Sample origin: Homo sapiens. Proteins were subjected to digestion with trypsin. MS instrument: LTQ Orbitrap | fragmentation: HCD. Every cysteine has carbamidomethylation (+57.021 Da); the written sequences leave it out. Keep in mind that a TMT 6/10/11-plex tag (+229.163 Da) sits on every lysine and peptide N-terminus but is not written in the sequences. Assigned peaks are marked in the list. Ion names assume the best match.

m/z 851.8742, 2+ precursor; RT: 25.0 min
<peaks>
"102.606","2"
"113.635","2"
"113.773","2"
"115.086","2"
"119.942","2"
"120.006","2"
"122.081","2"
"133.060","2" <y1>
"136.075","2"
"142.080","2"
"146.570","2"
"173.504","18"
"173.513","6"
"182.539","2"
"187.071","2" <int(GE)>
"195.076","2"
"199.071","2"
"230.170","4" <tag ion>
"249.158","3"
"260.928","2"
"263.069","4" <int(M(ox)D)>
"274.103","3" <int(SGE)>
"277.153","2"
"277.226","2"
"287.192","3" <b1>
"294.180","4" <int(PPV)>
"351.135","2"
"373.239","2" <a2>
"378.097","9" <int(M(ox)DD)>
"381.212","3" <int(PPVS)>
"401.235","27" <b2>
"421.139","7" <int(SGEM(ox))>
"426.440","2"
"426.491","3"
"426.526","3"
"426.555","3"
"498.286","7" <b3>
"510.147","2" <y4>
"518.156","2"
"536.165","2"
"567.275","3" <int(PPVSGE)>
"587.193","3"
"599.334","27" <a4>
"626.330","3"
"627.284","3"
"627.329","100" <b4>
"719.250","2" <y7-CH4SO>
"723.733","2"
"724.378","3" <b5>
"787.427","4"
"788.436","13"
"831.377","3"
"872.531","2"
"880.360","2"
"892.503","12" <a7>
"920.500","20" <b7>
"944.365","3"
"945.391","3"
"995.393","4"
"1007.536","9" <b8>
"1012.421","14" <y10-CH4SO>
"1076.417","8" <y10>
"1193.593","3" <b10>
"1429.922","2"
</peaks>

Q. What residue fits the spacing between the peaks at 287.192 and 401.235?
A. A difference of 114.043 is observed; it matches asparagine (N), residue mass 114.043.

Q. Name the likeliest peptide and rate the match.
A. GNPEPPVSGEM(ox)DDN
Estimated confidence: very high, 99%
Competing matches: none found

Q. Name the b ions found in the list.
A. b1, b2, b3, b4, b5, b7, b8 and b10.

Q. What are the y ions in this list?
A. y1, y4 and y10.

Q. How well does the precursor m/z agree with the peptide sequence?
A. Theoretical m/z 851.8750; mass error -1.0 ppm.